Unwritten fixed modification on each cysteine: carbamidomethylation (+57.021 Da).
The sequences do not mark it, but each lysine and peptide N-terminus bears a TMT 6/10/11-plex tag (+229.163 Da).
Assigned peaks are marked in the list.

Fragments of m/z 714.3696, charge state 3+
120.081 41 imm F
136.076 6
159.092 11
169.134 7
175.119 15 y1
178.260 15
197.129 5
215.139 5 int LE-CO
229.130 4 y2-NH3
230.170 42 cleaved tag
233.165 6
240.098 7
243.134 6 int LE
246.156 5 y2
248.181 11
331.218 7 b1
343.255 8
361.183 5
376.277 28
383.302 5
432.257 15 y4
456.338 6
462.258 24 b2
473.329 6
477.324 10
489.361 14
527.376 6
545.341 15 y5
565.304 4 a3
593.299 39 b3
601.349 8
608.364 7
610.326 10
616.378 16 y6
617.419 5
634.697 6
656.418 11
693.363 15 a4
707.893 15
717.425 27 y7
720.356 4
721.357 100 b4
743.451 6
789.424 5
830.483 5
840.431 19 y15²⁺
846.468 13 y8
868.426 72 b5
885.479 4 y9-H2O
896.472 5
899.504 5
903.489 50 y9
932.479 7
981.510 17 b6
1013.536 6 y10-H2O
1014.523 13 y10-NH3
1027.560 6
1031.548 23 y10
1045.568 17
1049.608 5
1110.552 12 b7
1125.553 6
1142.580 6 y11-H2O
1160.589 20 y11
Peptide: TMMQFLEQGETALSVAR, probability 0.99
Modified residues: only the fixed ones
Formula: C89[13C]4H154N23[15N]O29S2
Error: +0.5 ppm
Share of listed intensity explained: 68%
Residues whose order the peaks leave open: S14-V15

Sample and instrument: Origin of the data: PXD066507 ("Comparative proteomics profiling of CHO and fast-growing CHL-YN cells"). The biological material was derived from Cricetulus griseus. Sample conditions: tmt channels: CHO-K1-IgG cells, CHL-YN-IgG cells, lung tissue (triplicates); fraction: 12. Protease: trypsin. Fragmentation: HCD; instrument: Orbitrap Fusion Lumos.